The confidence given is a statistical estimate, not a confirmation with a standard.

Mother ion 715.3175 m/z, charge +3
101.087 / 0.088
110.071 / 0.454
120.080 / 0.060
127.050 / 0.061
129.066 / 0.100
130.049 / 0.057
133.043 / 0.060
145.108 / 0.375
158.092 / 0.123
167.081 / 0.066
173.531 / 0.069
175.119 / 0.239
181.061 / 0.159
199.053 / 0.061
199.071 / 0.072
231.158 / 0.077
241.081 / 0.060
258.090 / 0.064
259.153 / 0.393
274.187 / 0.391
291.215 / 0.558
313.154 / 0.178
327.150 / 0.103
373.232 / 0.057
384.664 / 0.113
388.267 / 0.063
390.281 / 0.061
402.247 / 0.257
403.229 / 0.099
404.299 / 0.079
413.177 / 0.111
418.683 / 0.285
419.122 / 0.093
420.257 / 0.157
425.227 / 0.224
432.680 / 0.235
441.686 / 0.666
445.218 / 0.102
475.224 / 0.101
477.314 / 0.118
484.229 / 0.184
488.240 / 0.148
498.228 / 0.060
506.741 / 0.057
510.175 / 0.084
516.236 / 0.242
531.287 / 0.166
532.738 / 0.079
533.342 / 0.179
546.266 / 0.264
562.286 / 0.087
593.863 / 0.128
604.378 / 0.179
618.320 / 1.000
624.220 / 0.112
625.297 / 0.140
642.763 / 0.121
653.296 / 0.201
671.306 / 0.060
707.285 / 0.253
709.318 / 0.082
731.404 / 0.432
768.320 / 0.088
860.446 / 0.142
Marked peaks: 175.119 [y1 +R]; 274.187 [y2 +V]; 403.229 [y3 +E]; 531.287 [y4 +Q]; 618.320 [y5 +S]; 731.404 [y6 +I]; 860.446 [y7 +E]; 259.153 [b1 +[+144.1021]-N]; 516.236 [b3 +PC[+57.0215]]; 653.296 [b4 +H]; 327.150 [b4 2+]; 768.320 [b5 +N[+0.9840]]; 384.664 [b5 2+]; 413.177 [b6 2+ +G]; 441.686 [b7 2+ +G]; 498.228 [b8 2+ +L]; 642.763 [b10 2+ +C[+57.0215]E]; 707.285 [b11 2+ +E]; 158.092 [y1-NH3]; 432.680 [b7-H2O 2+]; 231.158 [a1]; 488.240 [a3]; 625.297 [a4]; 709.318 [precursor-H2O 3+]; 258.090 [PC[+57.0215] internal]; 419.122 [C[+57.0215]EE internal]; 510.175 [PC[+57.0215]HN[+0.9840] internal]; 624.220 [PC[+57.0215]HN[+0.9840]GG internal]; 110.071 [imm. H]; 133.043 [imm. C(cam)]; 145.108 [cleaved tag]
First choice: [+144.1021]-NPC[+57.0215]HN[+0.9840]GGLC[+57.0215]EEISQEVR [90%]
Chemical formula: C83[13C]3H138N27[15N]O32S2
Calculated mass: 2142.9544 Da
Bond coverage: 14 of 16
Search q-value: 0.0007
From protein: Lactadherin (MFGE8, Q08431)
Residues: 30-46
Species: Homo sapiens
Precursor neutral mass: 2142.931 Da
Order taken from the database: P2-C3, C9-E10

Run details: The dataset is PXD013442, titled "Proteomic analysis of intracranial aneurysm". Sample source (organism): Homo sapiens. Recorded for this sample: material: brain vessel tissue; groups in itraq mix: control and three intracranial aneurysm subgroups (pooled). Proteins were digested with trypsin. MS instrument: LTQ Orbitrap | fragmentation: HCD.